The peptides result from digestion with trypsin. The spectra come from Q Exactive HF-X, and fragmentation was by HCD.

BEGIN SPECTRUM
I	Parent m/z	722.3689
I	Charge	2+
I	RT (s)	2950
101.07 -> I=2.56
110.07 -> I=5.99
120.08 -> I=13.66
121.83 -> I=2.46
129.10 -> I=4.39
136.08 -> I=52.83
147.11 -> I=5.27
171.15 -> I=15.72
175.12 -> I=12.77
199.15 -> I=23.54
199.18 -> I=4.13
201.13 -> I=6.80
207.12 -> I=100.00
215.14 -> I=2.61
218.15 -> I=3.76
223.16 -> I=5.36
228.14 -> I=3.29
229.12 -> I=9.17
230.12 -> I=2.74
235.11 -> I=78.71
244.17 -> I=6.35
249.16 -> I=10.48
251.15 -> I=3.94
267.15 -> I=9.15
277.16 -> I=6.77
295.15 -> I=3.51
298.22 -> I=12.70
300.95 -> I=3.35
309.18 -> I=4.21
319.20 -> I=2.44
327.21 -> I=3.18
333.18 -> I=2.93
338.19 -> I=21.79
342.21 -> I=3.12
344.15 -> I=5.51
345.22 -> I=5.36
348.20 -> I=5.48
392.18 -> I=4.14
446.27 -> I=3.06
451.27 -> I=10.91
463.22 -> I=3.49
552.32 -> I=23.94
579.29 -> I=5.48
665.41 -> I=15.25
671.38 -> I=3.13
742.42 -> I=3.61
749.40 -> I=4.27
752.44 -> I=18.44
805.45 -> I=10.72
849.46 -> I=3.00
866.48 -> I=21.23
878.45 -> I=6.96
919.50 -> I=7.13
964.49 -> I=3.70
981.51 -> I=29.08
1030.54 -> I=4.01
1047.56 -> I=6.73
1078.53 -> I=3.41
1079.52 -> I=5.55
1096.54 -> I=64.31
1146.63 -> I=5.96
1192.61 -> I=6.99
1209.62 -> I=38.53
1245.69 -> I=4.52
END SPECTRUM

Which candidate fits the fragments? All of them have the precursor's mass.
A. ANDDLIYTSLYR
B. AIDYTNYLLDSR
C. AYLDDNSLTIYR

AYLDDNSLTIYR, option C.

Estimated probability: 0.99
Ions assigned:
207.12  a2
235.11  b2
1096.54  y9
136.08  imm(Y)
1209.62  y10
981.51  y8
552.32  y4
338.19  y2
866.48  y7
752.44  y6
665.41  y5
175.12  y1
451.27  y3
249.16  int YL-CO
229.12  int LD
201.13  int SL
277.16  int YL
1079.52  y9-NH3
344.15  int LDD
348.20  b3
392.18  int YLD
964.49  y8-NH3
463.22  b4
1078.53  y9-H2O
849.46  y7-NH3
215.14  int LT
Another precursor seems to contribute: VVVVQNPEFLTAK (2+, m/z 722.42): y1 147.11, b2 199.15, y2 218.15, b3 298.22, y3 319.20, y7 805.45, y8 919.50, y9 1047.56, y10 1146.63